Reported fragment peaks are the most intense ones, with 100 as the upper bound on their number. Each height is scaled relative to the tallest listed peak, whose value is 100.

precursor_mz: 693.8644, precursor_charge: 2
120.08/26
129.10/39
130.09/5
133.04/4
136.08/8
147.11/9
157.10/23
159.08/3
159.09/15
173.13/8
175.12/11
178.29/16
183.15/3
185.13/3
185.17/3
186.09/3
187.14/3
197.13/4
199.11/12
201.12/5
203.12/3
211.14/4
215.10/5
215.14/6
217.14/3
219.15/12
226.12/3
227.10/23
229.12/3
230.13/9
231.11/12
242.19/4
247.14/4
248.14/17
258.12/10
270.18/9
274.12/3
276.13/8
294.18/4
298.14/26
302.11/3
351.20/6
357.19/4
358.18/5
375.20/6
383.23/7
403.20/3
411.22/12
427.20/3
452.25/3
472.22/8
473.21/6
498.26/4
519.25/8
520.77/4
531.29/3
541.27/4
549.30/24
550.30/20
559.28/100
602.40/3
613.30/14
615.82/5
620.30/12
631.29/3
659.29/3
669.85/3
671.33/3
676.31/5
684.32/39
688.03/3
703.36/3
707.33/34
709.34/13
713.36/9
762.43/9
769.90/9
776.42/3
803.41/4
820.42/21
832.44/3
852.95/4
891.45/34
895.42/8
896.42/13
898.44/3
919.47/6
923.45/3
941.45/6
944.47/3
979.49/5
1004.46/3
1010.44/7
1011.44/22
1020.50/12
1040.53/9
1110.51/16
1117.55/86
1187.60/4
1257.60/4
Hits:
1. [Carbamyl]-LIPEALSTSQER, likely
Explained peaks: 129.10 (a1) | 157.10 (b1) | 173.13 (internal LS-CO) | 175.12 (y1) | 183.15 (internal IP-CO) | 185.13 (internal AL) | 199.11 (internal PE-CO) | 201.12 (internal LS) | 211.14 (internal IP) | 227.10 (internal PE) | 242.19 (a2) | 270.18 (b2) | 298.14 (internal PEA) | 411.22 (internal IPEA) | 519.25 (y4) | 549.30 (b5-H2O) | 559.28 (y10 2+) | 615.82 (y11 2+) | 620.30 (y5) | 707.33 (y6) | 820.42 (y7) | 891.45 (y8) | 1020.50 (y9) | 1117.55 (y10)

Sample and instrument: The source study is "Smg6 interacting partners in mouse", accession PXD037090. Sample species: Mus musculus. The sample: material: chromatoid body from testis; genotype: control (Smg6 floxed, Ngn3-Cre negative); extract: DDX4 immunoprecipitation (chromatoid body isolation). Proteins were proteolysed with trypsin. The peptide ions were fragmented by HCD; the mass spectrometer was LTQ Orbitrap Elite.